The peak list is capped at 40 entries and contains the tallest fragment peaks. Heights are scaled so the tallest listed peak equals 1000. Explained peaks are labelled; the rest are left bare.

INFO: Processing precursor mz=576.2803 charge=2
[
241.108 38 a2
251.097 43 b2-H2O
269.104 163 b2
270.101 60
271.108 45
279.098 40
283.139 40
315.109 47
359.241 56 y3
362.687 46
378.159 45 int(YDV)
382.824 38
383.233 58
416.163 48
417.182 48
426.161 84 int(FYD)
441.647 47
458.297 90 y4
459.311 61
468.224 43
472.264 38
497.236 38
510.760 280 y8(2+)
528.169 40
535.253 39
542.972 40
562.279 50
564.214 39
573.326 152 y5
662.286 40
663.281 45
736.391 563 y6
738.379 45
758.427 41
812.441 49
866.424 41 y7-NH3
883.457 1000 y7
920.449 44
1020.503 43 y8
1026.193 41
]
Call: MHFYDVIAR
Estimated probability: 99%
Other contenders: none
Modifications: none
Monoisotopic mass: 1150.5593 Da
Explained intensity: 68%
Cleavages seen: 6 of 8
Order not fixed by the main ion series: I7-R9

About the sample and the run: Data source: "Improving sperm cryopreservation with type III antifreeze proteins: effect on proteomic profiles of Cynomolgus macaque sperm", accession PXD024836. Sample conditions: organism: Macaca fascicularis; material: sperm. For digestion, trypsin was used. Acquired on timsTOF Pro.